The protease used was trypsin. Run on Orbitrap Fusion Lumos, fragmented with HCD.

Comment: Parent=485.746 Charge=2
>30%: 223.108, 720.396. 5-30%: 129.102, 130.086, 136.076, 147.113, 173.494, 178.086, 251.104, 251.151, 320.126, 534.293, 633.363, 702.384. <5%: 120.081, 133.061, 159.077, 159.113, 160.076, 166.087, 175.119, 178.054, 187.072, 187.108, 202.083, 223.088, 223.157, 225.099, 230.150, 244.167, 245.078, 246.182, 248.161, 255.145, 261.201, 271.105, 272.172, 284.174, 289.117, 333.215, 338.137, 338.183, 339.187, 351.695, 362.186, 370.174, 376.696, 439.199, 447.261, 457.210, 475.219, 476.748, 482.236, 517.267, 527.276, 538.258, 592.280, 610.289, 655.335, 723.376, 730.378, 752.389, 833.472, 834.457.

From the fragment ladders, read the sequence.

The neutral mass of the precursor (m/z 485.746, 2+) is 969.477 Da.

y series, C-terminal end first, starting from the mass of water plus a proton (19.018):
y1 147.113: +128.095 = K
y2 246.182: +99.069 = V
y3 333.215: +87.033 = S
y4 447.261: +114.046 = N
y5 534.293: +87.032 = S
y6 633.363: +99.070 = V
y7 720.396: +87.033 = S
Last y ion to whole peptide (MH+): 250.09 = perhaps S + Y (order unknown)

From a start of one proton (1.007), the b ions read from the N-terminal end:
b2 251.104: +250.097 = perhaps S + Y (order unknown)
b3 338.137: +87.033 = S

These steps get as far as <250.097>SVSNSVK, leaving the gaps open.

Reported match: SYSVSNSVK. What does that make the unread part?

The gap of 250.097 is SY, calculated 250.095.
Calculated mass 969.477 Da; observed 969.477 Da.

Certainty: 0.99
Matched peaks: 129.102 (y1-H2O), 130.086 (y1-NH3), 136.076 (Imm-Y), 147.113 (y1), 159.113 (internal-SV-CO), 187.108 (internal-SV), 202.083 (internal-SN), 223.108 (a2), 246.182 (y2), 251.104 (b2), 271.105 (internal-SNS-H2O), 289.117 (internal-SNS), 320.126 (b3-H2O), 333.215 (y3), 338.137 (b3), 351.695 (y7-H2O²⁺), 447.261 (y4), 476.748 (prec-H2O²⁺), 517.267 (y5-NH3), 534.293 (y5), 633.363 (y6), 702.384 (y7-H2O), 720.396 (y7)